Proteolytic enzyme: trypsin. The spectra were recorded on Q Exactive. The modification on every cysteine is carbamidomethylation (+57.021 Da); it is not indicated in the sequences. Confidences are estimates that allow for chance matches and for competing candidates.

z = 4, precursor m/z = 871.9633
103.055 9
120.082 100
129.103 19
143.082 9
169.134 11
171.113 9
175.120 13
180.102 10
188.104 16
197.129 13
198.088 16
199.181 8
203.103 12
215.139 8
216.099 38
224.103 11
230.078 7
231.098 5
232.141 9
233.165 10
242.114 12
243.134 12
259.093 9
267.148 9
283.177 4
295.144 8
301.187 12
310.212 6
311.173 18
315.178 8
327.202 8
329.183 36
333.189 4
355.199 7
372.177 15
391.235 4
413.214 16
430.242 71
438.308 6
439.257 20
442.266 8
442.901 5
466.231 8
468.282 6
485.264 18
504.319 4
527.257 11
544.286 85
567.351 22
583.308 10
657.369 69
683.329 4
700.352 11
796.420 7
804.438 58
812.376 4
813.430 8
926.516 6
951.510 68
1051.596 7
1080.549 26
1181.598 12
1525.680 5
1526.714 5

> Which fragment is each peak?
175.120: y1+
232.141: y2+
333.189: y3+
430.242: y4+
544.286: y5+
657.369: y6+
804.438: y7+
951.510: y8+
1080.549: y9+
1181.598: y10+
216.099: b2+
329.183: b3+
442.266: b4+
700.352: b6+
813.430: b7+
926.516: b8+
315.178: y3-H2O+
413.214: y4-NH3+
527.257: y5-NH3+
198.088: b2-H2O+
311.173: b3-H2O+
683.329: b6-NH3+
188.104: a2+
301.187: a3+
169.134: internal PV-CO
171.113: internal GL
197.129: internal PV
203.103: internal TE-CO
215.139: internal TL
224.103: internal PSG-H2O
230.078: internal DN
231.098: internal TE
242.114: internal PSG
243.134: internal IE
259.093: internal EE
267.148: internal FF-CO
295.144: internal FF
310.212: internal PVL
355.199: internal PSGL
372.177: internal IEE
438.308: internal IKPV
439.257: internal PVLE
468.282: internal PSGLL
485.264: internal LIEE
583.308: internal PSGLLD
120.082: immonium F

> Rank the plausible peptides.
NTLIEEIIKPVLEPSGLLDNDTEFFINPTGR, 0.99